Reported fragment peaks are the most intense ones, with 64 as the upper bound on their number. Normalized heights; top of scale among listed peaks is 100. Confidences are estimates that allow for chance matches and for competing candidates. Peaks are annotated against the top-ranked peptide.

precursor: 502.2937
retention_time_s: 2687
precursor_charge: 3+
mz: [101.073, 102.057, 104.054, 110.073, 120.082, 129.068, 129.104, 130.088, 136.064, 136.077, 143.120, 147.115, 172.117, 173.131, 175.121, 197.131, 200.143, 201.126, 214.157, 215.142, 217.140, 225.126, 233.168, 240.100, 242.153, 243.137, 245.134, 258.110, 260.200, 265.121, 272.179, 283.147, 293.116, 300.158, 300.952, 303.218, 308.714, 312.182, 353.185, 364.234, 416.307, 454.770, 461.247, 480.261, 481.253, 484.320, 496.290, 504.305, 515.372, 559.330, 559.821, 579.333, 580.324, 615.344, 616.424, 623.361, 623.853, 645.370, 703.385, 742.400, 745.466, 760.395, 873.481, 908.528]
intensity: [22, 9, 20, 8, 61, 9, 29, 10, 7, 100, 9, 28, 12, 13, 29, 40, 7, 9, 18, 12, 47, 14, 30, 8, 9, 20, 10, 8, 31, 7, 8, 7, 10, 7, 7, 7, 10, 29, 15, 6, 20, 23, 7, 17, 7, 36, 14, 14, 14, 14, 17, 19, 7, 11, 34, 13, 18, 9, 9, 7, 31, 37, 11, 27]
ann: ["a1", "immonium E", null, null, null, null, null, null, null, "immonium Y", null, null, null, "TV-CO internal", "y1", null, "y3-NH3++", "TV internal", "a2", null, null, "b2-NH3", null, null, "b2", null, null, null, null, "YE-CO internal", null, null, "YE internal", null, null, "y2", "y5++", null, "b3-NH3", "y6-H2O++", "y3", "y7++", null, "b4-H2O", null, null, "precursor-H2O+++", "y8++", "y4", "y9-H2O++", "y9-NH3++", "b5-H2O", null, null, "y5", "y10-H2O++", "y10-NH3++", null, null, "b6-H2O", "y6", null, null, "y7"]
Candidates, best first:
#1 QLQQVYETVLKR - almost certain
Mods: none; Calculated mass: 1503.8409 Da; Precursor error: +12.2 ppm; Explained intensity: 49%; Bond coverage: 9 of 11; Protein: Glycosyltransferase (KII88_01750, A0AB35FXA1); Location: 324-335; Organism: Leuconostoc gelidum; Stretches of unproven order: Q1-L2

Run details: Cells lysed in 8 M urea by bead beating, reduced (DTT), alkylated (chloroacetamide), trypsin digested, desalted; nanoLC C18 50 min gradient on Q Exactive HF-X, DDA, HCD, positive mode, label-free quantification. Recorded for this sample: material: bacterial cells; medium: meat simulation medium; time: exponential growth phase. Proteolysis: trypsin. Fragmentation: HCD; instrument: Q Exactive HF-X.